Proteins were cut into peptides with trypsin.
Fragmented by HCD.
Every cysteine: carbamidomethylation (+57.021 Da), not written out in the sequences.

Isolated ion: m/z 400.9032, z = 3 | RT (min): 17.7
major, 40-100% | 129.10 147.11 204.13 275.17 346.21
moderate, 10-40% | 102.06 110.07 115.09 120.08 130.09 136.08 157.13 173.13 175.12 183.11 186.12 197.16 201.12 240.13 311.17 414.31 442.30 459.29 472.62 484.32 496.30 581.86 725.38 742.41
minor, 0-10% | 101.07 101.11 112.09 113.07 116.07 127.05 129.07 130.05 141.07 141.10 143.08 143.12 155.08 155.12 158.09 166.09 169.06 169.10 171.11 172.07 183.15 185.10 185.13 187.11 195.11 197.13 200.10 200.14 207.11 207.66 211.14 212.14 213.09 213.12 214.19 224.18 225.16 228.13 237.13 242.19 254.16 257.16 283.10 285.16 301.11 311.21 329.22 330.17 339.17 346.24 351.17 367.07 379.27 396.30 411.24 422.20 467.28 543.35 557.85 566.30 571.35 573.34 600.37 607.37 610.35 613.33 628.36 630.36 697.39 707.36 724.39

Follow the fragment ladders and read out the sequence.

The precursor ion (m/z 400.9032, charge 3+) has a neutral mass of 1199.688 Da.

The y series is read from the C-terminus and starts from water plus a proton (19.018):
y1 147.11: +128.09 = K
y2 204.13: +57.02 = G
y3 275.17: +71.04 = A
y4 346.21: +71.04 = A
y5 459.29: +113.08 = L/I
y6 573.34: +114.05 = N
y7 630.36: +57.02 = G
End of the y ladder to MH+: 570.34 = an unassigned stretch

From a start of one proton (1.007), the b ions read from the N-terminal end:
b2 242.19: +241.18 = possibly K + L/I
b3 329.22: +87.03 = S
b4 442.30: +113.08 = L/I
b5 571.35: +129.05 = E
b6 628.36: +57.01 = G
b7 742.41: +114.05 = N

Together the steps give [241.18 Da]SLEGNLAAGK, with each open stretch written as its mass. L stands for leucine or isoleucine, which have the same mass.

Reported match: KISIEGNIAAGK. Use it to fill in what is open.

241.18: KI, 241.179 by calculation
Whole peptide: calculated 1199.687 Da, measured 1199.688.

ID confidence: 99%
Assignments:
129.10  y1-H2O
346.21  y4
275.17  y3
204.13  y2
147.11  y1
130.09  y1-NH3
102.06  immonium E
186.12  y2-H2O
442.30  b4
742.41  b7
414.31  a4
725.38  b7-NH3
459.29  y5
242.19  b2
613.33  y7-NH3
630.36  y7
571.35  b5
628.36  b6
187.11  y2-NH3
329.22  b3
101.11  a1
214.19  a2
257.16  y3-H2O
573.34  y6
283.10  internal EGN-H2O
301.11  internal EGN
224.18  b2-H2O
285.16  internal GNI
200.10  internal AAG
311.21  b3-H2O
330.17  internal SIE
543.35  a5
225.16  b2-NH3
600.37  a6